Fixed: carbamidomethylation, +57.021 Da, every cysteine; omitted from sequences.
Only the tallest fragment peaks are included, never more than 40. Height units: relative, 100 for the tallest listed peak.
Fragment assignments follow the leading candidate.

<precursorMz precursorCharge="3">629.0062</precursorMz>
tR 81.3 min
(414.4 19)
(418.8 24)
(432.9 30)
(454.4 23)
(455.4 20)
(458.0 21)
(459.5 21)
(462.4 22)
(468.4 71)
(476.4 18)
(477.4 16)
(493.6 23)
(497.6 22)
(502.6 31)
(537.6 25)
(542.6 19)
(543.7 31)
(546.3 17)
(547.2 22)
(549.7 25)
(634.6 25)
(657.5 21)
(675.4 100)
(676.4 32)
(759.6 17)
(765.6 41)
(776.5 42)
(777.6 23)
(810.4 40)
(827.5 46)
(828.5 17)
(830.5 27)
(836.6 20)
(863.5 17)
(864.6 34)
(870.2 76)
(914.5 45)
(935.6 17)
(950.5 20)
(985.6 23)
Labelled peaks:
459.5 b9-18(2+)
468.4 b9(2+) or b4
634.6 b13(2+)
675.4 y7
676.4 y7 13C
765.6 b7
776.5 y8
777.6 y8 13C
836.6 a8
863.5 y9
864.6 b8
870.2 b18(2+)
935.6 b9
950.5 y10
Interpretation: TTHQLLAVASSTGGTEALK 70%; TTHQLIAVASSTGGTEALK 30%
The sequence fits with Ile and with Leu.

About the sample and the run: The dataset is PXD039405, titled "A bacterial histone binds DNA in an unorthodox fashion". Sample conditions: organism: Bdellovibrio bacteriovorus; material: cells; extract: sucrose gradient top fraction (soluble cytosolic proteins); method: LTQ Orbitrap Velos, CID, 120 min stepped gradient. The peptides come from proteins digested with trypsin. Spectra were acquired by CID fragmentation. Low-resolution MS/MS; allow 0.5 m/z on fragment masses.